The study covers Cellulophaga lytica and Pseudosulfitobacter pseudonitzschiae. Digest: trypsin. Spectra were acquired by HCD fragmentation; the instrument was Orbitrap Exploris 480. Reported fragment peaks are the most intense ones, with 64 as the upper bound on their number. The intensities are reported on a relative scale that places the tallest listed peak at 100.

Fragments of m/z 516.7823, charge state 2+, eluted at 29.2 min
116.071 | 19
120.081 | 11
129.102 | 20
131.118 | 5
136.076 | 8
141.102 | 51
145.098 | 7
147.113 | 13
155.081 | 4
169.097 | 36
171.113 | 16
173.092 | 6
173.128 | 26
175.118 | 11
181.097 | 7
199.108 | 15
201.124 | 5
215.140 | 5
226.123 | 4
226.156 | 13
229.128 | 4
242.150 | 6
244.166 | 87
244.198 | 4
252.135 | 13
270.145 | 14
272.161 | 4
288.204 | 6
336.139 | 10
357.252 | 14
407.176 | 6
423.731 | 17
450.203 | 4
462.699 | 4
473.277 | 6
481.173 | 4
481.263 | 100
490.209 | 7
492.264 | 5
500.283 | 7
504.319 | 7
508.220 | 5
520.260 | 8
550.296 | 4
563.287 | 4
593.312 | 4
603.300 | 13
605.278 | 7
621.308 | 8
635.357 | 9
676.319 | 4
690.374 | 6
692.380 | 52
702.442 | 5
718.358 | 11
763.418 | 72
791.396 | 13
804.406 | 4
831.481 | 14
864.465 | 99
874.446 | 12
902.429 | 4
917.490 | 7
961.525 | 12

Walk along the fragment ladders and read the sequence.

A precursor at m/z 516.7823 with charge 2+ means a neutral mass of 1031.550 Da.

y ladder as read from the C-terminus, with water plus a proton (19.018) as the base:
y1 147.113: +128.095 = K
y2 244.166: +97.053 = P
y3 357.252: +113.086 = L/I
y4 504.319: +147.067 = F
y5 635.357: +131.038 = M
y6 692.380: +57.023 = G
y7 763.418: +71.038 = A
y8 864.465: +101.047 = T
y9 961.525: +97.060 = P
Mass difference, last y ion to MH+: 71.03 = A

We read the b series from the N-terminus, starting from a proton (1.007):
b2 169.097: +168.090 = a gap that could be A + P
b3 270.145: +101.048 = T
b(n) 676.319: +406.174 = a gap, not read here
MH+ less water exceeds the last b ion by 338.23, corresponding to a gap, not read here

The matching sequence is APTAGMFLPK, which has a calculated mass of 1031.547 Da. The steps do not tell L from I, so the letters chosen there are not shown by the ladders.

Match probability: 99%
Peak identities:
m/z 120.081: imm(F)
m/z 129.102: y1-H2O+
m/z 141.102: a2+
m/z 145.098: internal TA-CO
m/z 147.113: y1+
m/z 155.081: internal TA-H2O
m/z 169.097: b2+
m/z 171.113: internal PT-CO
m/z 173.092: internal TA
m/z 181.097: internal PT-H2O
m/z 199.108: internal PT
m/z 226.156: y2-H2O+
m/z 242.150: a3+
m/z 244.166: y2+
m/z 252.135: b3-H2O+
m/z 270.145: b3+
m/z 336.139: internal GMF
m/z 357.252: y3+
m/z 407.176: internal AGMF
m/z 423.731: y8-H2O++
m/z 481.263: y9++
m/z 504.319: y4+
m/z 605.278: internal PTAGMF
m/z 635.357: y5+
m/z 676.319: b7+
m/z 692.380: y6+
m/z 763.418: y7+
m/z 864.465: y8+
m/z 961.525: y9+